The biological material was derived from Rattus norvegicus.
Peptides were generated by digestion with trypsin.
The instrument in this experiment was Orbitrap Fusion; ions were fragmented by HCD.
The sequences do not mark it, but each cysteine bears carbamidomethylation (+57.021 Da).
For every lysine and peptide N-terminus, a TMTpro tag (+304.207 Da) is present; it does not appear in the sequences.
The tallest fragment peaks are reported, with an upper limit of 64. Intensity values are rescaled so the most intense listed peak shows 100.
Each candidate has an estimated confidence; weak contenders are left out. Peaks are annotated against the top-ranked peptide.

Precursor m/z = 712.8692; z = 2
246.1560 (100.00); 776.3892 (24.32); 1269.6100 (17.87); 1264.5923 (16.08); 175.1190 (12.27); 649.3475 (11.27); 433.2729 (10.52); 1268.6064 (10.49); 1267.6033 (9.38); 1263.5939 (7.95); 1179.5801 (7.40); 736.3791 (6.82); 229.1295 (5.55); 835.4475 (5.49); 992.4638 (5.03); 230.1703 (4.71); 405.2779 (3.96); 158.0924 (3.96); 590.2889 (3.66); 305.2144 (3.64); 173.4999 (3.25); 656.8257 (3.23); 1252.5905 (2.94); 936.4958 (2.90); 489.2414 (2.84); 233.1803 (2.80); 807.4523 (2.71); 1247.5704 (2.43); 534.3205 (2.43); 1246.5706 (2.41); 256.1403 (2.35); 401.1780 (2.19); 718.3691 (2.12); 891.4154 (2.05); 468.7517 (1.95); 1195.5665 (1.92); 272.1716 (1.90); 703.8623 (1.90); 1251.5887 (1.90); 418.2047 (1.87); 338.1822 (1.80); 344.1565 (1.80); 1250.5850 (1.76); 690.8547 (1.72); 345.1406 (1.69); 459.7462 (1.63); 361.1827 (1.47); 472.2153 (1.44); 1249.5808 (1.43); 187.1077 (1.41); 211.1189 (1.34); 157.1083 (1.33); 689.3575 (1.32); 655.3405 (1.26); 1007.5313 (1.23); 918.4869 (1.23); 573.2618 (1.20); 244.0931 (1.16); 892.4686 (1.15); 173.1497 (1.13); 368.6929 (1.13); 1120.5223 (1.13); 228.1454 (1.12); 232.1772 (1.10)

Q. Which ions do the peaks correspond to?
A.
175.12 → y1
246.16 → y2
361.18 → y3
418.20 → y4
489.24 → y5
590.29 → y6
689.36 → y7
776.39 → y8
891.42 → y9
992.46 → y10
433.27 → b1
534.32 → b2
649.35 → b3
736.38 → b4
835.45 → b5
936.50 → b6
1007.53 → b7
1179.58 → b9
157.11 → y1-H2O
158.09 → y1-NH3
228.15 → y2-H2O
229.13 → y2-NH3
344.16 → y3-NH3
401.18 → y4-NH3
472.22 → y5-NH3
573.26 → y6-NH3
718.37 → b4-H2O
918.49 → b6-H2O
405.28 → a1
807.45 → a5
703.86 → precursor-H2O 2+
187.11 → int. SV
244.09 → int. AGD
345.14 → int. TAGD
305.21 → intact tag

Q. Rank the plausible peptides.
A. QTDSVTAGDAR
Probability correct: 99%
Competing matches: -

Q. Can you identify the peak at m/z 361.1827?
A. The peak at m/z 361.1827 belongs to y3, i.e. the last 3 residues (DAR), charge 1+.

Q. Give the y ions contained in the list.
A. y1, y2, y3, y4, y5, y6, y7, y8, y9 and y10.

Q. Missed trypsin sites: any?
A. Zero.